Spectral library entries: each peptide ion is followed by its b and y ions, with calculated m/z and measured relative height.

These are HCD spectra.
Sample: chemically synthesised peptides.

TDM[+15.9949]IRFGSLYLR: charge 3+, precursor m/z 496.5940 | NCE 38
1037.508(1) b9; 924.424(2) b8; 855.472(30) y7; 708.404(24) y6; 693.864(22) y11^2+; 651.382(15) y5;
636.350(32) y10^2+; 633.302(2) b5; 564.350(21) y4; 562.832(76) y9^2+; 506.290(37) y8^2+; 451.266(68) y3;
428.240(1) y7^2+; 364.117(7) b3; 317.155(4) b5^2+; 288.203(33) y2; 282.679(2) y4^2+; 226.137(3) y3^2+;
217.082(34) b2; 175.119(100) y1

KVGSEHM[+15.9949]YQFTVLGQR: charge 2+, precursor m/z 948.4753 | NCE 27
1536.752(19) b13; 1395.684(39) y11; 1258.625(19) y10; 1111.589(36) y9; 884.428(78) y15^2+; 834.894(100) y14^2+;
820.468(16) y7; 806.383(16) y13^2+; 785.361(17) b7; 673.399(18) y6; 638.326(37) b6; 501.267(31) b5;
473.283(33) y4; 360.199(38) y3; 175.119(27) y1

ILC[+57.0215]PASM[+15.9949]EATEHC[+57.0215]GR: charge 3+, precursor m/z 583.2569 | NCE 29
959.400(5) y8; 830.357(10) y7; 817.840(3) y14^2+; 761.298(45) y13^2+; 759.320(7) y6; 681.282(100) y12^2+;
658.273(8) y5; 632.756(9) y11^2+; 597.237(17) y10^2+; 529.230(6) y4; 392.171(3) y3; 387.206(14) b3;
227.175(17) b2; 175.119(4) y1